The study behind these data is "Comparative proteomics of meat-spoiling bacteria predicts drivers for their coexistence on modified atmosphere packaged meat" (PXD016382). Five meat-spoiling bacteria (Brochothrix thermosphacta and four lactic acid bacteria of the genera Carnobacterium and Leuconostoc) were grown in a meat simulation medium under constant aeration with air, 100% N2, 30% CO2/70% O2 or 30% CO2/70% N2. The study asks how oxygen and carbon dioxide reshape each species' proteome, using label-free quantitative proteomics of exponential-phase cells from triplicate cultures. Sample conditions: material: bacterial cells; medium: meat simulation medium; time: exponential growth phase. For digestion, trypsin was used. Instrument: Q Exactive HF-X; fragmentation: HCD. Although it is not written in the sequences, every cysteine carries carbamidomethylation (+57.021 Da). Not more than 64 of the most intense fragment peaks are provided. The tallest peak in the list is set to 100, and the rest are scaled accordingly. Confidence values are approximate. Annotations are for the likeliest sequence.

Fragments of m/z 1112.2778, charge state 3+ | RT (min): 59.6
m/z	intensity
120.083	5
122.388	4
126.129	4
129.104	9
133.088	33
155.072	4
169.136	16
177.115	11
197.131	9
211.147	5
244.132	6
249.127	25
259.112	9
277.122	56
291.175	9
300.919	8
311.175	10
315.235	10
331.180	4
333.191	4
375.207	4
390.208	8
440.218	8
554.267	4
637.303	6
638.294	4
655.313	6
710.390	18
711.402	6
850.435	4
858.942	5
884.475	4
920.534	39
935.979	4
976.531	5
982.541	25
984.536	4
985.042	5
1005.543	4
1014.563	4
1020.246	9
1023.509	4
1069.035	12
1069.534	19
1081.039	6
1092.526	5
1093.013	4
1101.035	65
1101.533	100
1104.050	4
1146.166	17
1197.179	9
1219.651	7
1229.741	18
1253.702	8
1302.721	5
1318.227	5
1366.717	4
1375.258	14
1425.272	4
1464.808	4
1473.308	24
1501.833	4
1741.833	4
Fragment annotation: 710.390 [y6], 920.534 [y8], 1229.741 [y11], 1501.833 [y14], 884.475 [y16++], 984.536 [y18++], 1146.166 [y21++], 1253.702 [y23++], 1318.227 [y24++], 1375.258 [y25++], 1473.308 [y27++], 982.541 [y27+++], 277.122 [b2], 390.208 [b3], 129.104 [y1-H2O], 1366.717 [y25-NH3++], 1464.808 [y27-NH3++], 259.112 [b2-H2O], 249.127 [a2], 311.175 [internal PVN], 440.218 [internal PVNE], 554.267 [internal PVNEN], 655.313 [internal PVNENT], 120.083 [imm F], 985.042 [y18++ 13C]
ID: EFLPVNENTPLLSLHEGNTPLVPLPHLSEK
ID confidence: 0.90
Other possibilities: none
Modified residues: none
Molecular formula: C152H240N38O46
Theoretical neutral mass: 3333.7609 Da
Precursor error: +15.2 ppm
Intensity explained: 44%
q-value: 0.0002
From protein: Threonine synthase (thrC, A0A1D2LFQ4)
Position in protein: 11-40
Protein's organism: Brochothrix thermosphacta